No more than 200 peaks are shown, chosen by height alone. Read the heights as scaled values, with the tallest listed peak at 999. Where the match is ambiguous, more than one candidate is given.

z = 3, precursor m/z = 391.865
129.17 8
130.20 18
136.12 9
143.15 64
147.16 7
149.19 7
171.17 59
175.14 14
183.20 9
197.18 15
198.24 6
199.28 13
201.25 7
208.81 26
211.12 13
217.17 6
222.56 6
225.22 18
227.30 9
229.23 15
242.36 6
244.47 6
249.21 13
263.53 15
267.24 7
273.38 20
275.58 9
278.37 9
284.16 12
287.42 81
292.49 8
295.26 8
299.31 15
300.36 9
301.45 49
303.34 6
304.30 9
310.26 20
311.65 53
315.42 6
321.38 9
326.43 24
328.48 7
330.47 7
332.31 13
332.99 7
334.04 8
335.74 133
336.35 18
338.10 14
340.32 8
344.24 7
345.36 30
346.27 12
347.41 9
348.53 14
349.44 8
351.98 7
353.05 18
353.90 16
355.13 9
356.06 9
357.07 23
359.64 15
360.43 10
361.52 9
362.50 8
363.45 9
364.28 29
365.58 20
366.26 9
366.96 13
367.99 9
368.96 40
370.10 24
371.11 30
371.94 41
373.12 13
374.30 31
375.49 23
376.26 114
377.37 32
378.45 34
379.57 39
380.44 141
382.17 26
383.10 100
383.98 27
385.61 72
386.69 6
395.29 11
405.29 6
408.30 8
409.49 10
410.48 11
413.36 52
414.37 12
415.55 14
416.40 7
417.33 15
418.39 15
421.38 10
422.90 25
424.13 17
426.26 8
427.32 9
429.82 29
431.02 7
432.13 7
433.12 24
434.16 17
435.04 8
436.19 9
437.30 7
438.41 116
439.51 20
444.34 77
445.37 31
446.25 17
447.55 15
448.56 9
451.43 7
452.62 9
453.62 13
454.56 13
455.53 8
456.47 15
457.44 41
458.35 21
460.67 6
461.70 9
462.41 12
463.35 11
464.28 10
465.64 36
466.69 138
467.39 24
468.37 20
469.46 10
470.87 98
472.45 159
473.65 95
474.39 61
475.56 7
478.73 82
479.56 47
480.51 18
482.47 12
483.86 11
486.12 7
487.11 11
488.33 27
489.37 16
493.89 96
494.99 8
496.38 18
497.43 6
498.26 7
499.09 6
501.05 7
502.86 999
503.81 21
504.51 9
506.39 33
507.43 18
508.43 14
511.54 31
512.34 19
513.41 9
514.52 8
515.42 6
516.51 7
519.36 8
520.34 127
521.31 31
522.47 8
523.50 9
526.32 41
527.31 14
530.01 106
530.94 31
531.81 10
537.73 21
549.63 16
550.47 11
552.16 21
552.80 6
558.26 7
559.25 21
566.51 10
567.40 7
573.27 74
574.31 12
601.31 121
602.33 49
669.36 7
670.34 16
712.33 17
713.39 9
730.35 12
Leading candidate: QVSTSPTNSPR
Posterior probability: 30%
Alternatives: KSEVEYQYK (prob. 5%)
Different peptides fit this precursor.
Measured neutral mass: 1172.573 Da
Interpreted peaks (best match): none made

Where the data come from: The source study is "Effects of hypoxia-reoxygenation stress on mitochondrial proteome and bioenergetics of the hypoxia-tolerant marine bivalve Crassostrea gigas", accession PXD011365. The sample under study is from Magallana gigas. Protease for the digest: trypsin. Fragment tolerance: 0.5 m/z.